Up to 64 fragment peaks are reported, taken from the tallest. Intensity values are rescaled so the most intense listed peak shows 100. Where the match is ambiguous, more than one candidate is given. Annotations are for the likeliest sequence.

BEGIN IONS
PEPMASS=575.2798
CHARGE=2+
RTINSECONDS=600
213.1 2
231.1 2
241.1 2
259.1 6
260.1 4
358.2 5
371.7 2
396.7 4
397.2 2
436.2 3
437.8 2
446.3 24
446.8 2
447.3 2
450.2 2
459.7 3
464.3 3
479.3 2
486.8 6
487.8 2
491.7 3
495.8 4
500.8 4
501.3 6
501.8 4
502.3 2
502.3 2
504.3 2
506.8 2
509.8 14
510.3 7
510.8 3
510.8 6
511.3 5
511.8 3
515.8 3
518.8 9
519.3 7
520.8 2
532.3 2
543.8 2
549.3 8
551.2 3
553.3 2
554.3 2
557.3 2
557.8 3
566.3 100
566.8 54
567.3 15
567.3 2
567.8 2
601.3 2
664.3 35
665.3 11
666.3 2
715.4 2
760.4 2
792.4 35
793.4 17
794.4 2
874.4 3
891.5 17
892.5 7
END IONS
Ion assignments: {"y4": 549.3, "y5 +D": 664.3, "y6 +K": 792.4, "y6^2": 396.7, "y7 +V": 891.5, "y7^2": 446.3, "b2 +EE": 259.1, "b3 +V": 358.2, "b5 +KD": 601.3, "b8^2 +RC(cam)T": 509.8, "y7-NH3": 874.4, "b2-H2O": 241.1, "a2": 231.1, "precursor-H2O^2": 566.3, "y5 13C": 665.3, "y6 13C": 793.4, "y7 13C": 892.5}
Sequence: EEVKDRC(cam)TL
Match probability: 99%
Molecular formula: C46H80N14O18S
Theoretical neutral mass: 1148.5496 Da
Precursor error: -3.9 ppm
Explained intensity: 58%
Cleavages seen: 5 of 8
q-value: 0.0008
From protein: Cofilin-1 (CFL1, P23528)
Taxon: Homo sapiens
Stretches of unproven order: R6-T8

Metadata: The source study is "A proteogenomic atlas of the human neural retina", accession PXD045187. The material is from Homo sapiens. Conditions of this sample: material: neural retina; clinical group: healthy (no visual impairment). Digestion was done with chymotrypsin. Spectra were acquired on timsTOF Pro 2. Fragments were measured at unit resolution, so match them within 0.5 m/z.